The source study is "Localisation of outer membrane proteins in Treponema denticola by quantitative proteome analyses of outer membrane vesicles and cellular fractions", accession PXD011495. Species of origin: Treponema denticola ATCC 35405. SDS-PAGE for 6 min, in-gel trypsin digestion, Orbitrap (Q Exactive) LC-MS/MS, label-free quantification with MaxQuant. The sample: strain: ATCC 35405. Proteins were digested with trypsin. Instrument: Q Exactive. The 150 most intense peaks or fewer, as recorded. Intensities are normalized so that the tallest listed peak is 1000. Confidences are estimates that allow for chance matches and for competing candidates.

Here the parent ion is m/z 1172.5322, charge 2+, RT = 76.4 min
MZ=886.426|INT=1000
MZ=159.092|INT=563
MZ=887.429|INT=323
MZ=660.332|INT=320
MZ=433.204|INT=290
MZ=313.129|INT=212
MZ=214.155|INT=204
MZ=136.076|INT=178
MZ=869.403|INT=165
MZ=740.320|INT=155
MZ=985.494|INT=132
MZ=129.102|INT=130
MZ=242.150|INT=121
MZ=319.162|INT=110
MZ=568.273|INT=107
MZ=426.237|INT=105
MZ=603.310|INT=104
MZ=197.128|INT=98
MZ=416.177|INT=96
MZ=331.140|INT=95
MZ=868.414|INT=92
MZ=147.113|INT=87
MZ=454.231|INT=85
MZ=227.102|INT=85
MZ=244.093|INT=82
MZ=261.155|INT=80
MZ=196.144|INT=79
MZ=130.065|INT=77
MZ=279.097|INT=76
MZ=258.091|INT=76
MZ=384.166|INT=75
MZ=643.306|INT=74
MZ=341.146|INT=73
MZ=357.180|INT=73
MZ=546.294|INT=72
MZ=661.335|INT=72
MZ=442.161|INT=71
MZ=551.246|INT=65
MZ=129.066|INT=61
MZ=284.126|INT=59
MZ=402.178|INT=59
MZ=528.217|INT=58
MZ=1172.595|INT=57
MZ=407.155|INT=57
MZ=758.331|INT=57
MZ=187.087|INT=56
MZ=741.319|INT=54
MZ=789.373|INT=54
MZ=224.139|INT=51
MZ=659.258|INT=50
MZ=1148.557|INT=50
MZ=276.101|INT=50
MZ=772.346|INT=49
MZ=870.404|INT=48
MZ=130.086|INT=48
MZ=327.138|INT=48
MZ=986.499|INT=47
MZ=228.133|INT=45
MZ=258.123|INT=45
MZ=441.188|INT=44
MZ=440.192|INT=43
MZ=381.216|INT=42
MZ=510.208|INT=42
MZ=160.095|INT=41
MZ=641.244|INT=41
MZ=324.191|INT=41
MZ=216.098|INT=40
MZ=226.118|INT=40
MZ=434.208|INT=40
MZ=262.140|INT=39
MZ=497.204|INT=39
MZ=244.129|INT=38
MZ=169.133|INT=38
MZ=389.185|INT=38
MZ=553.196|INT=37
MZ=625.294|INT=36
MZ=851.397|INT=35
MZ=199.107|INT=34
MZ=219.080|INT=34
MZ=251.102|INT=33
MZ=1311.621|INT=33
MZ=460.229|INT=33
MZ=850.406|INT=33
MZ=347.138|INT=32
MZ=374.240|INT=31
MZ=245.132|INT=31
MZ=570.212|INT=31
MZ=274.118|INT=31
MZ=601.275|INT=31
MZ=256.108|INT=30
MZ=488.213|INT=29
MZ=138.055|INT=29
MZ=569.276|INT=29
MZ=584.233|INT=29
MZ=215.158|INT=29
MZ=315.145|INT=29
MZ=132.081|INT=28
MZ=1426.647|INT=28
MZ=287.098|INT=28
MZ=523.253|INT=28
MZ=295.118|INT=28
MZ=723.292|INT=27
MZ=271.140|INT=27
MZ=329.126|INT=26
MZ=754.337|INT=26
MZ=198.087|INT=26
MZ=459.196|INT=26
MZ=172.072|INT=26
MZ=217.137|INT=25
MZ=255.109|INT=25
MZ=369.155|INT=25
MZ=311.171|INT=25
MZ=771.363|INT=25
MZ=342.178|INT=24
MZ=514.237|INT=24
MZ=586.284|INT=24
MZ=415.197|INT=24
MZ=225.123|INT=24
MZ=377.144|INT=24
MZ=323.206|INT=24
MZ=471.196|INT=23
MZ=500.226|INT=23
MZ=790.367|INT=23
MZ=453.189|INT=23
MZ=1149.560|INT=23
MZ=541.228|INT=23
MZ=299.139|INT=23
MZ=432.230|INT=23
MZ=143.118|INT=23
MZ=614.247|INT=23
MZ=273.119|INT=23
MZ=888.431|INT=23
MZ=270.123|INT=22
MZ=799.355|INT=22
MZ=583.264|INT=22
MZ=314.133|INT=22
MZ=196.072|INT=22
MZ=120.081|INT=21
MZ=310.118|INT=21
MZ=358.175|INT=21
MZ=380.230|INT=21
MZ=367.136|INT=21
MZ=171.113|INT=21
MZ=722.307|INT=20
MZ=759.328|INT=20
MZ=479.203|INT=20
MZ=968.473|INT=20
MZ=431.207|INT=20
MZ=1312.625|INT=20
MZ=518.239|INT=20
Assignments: 886.426 (y9+), 159.092 (imm W), 887.429 (y9+ isotope), 660.332 (y7+), 433.204 (y4+), 313.129 (b3-H2O+), 214.155 (internal LQ-CO), 136.076 (imm Y), 869.403 (y9-NH3+), 985.494 (y10+), 129.102 (y1-H2O+), 242.150 (internal LQ), 319.162 (y3+), 568.273 (internal PEGGLN), 603.310 (y6+), 197.128 (internal VP), 416.177 (y4-NH3+), 331.140 (b3+), 868.414 (y9-H2O+), 147.113 (y1+), 454.231 (internal PEGGL), 227.102 (internal PE), 244.093 (internal QD), 279.097 (internal DY), 258.091 (internal GSM-H2O), 384.166 (b4-H2O+), 643.306 (y7-NH3+), 341.146 (internal PEGG), 661.335 (y7+ isotope), 442.161 (internal DYY), 129.066 (internal AG), 284.126 (internal PEG), 402.178 (b4+), 528.217 (b6-H2O+), 407.155 (internal QDY), 789.373 (y8+), 659.258 (b7-H2O+), 1148.557 (y11+), 276.101 (internal GSM), 772.346 (b8-H2O+), 870.404 (y9-NH3+ isotope), 130.086 (y1-NH3+), 986.499 (y10+ isotope), 228.133 (internal LN), 258.123 (internal WA), 441.188 (b5-H2O+), 160.095 (imm W isotope), 216.098 (internal AGS), 434.208 (y4+ isotope), 262.140 (y2+), 244.129 (y2-H2O+), 169.133 (internal VP-CO), 389.185 (internal GSML), 199.107 (internal PE-CO), 219.080 (internal SM), 251.102 (internal DY-CO), 1311.621 (y12+), 347.138 (internal AGSM), 245.132 (internal ML), 274.118 (internal SW), 256.108 (internal SW-H2O), 569.276 (internal PEGGLN isotope), 215.158 (internal LQ-CO isotope), 315.145 (internal WAG), 1426.647 (y13+), 287.098 (internal NGD), 523.253 (internal YYVP), 198.087 (internal AGS-H2O), 459.196 (b5+), 172.072 (internal NG), 217.137 (internal ML-CO), 771.363 (y8-H2O+), 342.178 (internal GGLN), 586.284 (y6-NH3+), 415.197 (y4-H2O+), 1149.560 (y11+ isotope), 541.228 (internal DYYV), 143.118 (internal GL-CO), 888.431 (y9+ 2nd isotope), 314.133 (b3-H2O+ isotope), 171.113 (internal GL), 968.473 (y10-NH3+), 431.207 (a5+), 1312.625 (y12+ isotope)
Potential peptides: {"GSWAGSMLQDYYVPEGGLNGDK": "99%"}
Precursor mass error: +0.9 ppm; Explained intensity: 74%; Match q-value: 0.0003; Organism: Treponema denticola; Order not shown by the fragments: G1-W3, S6-Q9, G17-L18